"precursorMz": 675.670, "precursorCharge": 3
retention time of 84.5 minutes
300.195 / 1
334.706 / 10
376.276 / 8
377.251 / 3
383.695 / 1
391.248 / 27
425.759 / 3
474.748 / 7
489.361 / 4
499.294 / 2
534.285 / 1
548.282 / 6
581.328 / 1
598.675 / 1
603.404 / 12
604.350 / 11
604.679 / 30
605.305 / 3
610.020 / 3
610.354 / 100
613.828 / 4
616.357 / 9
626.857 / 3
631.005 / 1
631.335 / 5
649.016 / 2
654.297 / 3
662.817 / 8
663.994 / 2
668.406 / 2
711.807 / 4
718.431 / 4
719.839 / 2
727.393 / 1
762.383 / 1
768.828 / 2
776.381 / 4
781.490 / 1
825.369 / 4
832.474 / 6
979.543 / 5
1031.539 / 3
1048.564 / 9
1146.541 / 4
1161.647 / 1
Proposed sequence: [TMT6plex]-VRNS[Phospho]IS[Phospho]FNDNIK[TMT6plex] (confident, 99%)
PTMs: a TMT 6/10/11-plex tag on the N-terminus, phosphorylation on S4, phosphorylation on S6 and a TMT 6/10/11-plex tag on K12 | Molecular formula: C76[13C]8H141N21[15N]2O30P2 | Share of listed intensity explained: 43% | Backbone bonds with an ion: 9 of 11 | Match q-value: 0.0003 | Stretches of unproven order: V1-N3
Fragment matches: {"376.28": "y(1)", "489.36": "y(2)", "603.40": "y(3)", "718.43": "y(4)", "832.47": "y(5)", "979.54": "y(6)", "1146.54": "y(7)", "300.20": "b(3)^2+", "383.70": "b(4)^2+", "654.30": "b(8)^2+", "711.81": "b(9)^2+", "768.83": "b(10)^2+", "825.37": "b(11)^2+", "1048.56": "y(7)-H3PO4", "1161.65": "y(8)-H3PO4", "581.33": "y(8)-H3PO4^2+", "668.41": "b(4)-H3PO4", "334.71": "b(4)-H3PO4^2+", "781.49": "b(5)-H3PO4", "391.25": "b(5)-H3PO4^2+", "474.75": "b(6)-H3PO4^2+", "548.28": "b(7)-H3PO4^2+", "605.31": "b(8)-H3PO4^2+", "662.82": "b(9)-H3PO4^2+", "719.84": "b(10)-H3PO4^2+", "776.38": "b(11)-H3PO4^2+"}

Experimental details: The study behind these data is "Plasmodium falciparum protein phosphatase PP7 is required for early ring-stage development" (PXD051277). In terms of species, the sample is from Plasmodium falciparum 3D7. The sample: strain: 3D7 DiCre PP7-HA:loxP; material: schizonts (saponin-lysed parasite pellet); medium: RPMI 1640 with Albumax II in human erythrocytes; extract: SMOAC phosphopeptide enrichment, basic reversed-phase fractionation; tmt channels: vehicle (DMSO) vs rapamycin-induced PP7 disruption, 5 each; fraction: fraction 4. Protein cleavage by trypsin. Data were collected with CID fragmentation on Orbitrap Eclipse.